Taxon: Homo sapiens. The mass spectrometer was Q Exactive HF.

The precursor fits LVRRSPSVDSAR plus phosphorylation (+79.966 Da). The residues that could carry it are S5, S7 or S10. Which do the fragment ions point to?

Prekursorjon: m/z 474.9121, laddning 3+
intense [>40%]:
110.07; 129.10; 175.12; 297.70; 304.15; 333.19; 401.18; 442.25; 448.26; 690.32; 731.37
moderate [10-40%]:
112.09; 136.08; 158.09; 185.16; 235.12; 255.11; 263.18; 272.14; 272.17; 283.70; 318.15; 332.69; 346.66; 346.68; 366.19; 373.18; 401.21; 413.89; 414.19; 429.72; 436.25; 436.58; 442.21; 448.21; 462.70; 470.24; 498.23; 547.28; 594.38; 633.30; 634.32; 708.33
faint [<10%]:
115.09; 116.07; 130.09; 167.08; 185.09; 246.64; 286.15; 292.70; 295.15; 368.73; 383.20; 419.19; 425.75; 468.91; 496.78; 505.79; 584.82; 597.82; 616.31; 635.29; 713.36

The modification is assigned to S5: LVRRS(+79.97)PSVDSAR. The observation of b(5)++ at 346.68, y(6)+ at 634.32 and y(7)+ at 731.37 is consistent with S5 and inconsistent with S7. Supporting ion data: y(3)+ at 333.19, y(4)+ at 448.21 and y(7)+ at 731.37. Fit: S5, not S10.

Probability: 99%
Peak assignments:
- 297.70: b(5)-H3PO4++
- 442.25: parent-H3PO4+++
- 731.37: y(7)+
- 175.12: y(1)+
- 333.19: y(3)+
- 448.21: y(4)+
- 547.28: y(5)+
- 634.32: y(6)+
- 346.68: b(5)++
- 112.09: R-NH3 immonium
- 185.16: a(2)+
- 594.38: b(5)-H3PO4+
- 263.18: b(4)++
- 158.09: y(1)-NH3+
- 366.19: y(7)++
- 429.72: b(7)-H2O++
- 713.36: y(7)-H2O+
- 468.91: parent-H2O+++
- 496.78: b(9)-H3PO4++
- 616.31: y(6)-H2O+